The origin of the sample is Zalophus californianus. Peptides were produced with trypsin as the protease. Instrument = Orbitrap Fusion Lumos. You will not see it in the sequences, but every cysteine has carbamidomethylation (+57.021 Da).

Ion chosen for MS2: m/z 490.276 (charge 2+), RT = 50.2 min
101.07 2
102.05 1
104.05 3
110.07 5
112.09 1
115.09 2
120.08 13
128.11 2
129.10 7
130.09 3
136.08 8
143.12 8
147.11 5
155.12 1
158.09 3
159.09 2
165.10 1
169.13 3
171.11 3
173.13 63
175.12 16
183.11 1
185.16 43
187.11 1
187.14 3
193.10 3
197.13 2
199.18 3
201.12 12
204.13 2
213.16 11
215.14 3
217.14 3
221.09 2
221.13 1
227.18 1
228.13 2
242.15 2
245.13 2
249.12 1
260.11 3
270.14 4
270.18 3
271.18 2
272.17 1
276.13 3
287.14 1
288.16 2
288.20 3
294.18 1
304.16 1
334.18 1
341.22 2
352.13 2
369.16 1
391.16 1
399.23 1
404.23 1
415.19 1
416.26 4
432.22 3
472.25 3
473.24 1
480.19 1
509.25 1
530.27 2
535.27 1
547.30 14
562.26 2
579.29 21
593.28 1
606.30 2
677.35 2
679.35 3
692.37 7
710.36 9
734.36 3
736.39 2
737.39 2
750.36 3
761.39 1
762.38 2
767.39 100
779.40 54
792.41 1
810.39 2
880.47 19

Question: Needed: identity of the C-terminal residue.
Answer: Arginine (R).

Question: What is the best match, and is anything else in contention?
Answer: {"VLGYMQLR": 0.99}

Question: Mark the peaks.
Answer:
- 101.07: immonium Q
- 104.05: immonium M
- 112.09: immonium R-NH3
- 136.08: immonium Y
- 143.12: internal LG-CO
- 158.09: y(1)-NH3
- 171.11: internal LG
- 175.12: y(1)
- 185.16: a(2)
- 193.10: internal GY-CO
- 213.16: b(2)
- 221.09: internal GY
- 242.15: internal QL
- 260.11: internal MQ
- 270.18: b(3)
- 271.18: y(2)-NH3
- 288.20: y(2)
- 334.18: internal LGY
- 352.13: internal GYM
- 399.23: y(3)-NH3
- 416.26: y(3)
- 432.22: y(7)-NH3 2+
- 480.19: internal GYMQ
- 530.27: y(4)-NH3
- 547.30: y(4)
- 710.36: y(5)
- 750.36: y(6)-NH3
- 767.39: y(6)
- 880.47: y(7)
Likely also present: SISIFQER/2 at m/z 490.27, with b(2) 201.12, b(3) 288.16, y(2) 304.16, y(4) 579.29, y(5) 692.37, y(6) 779.40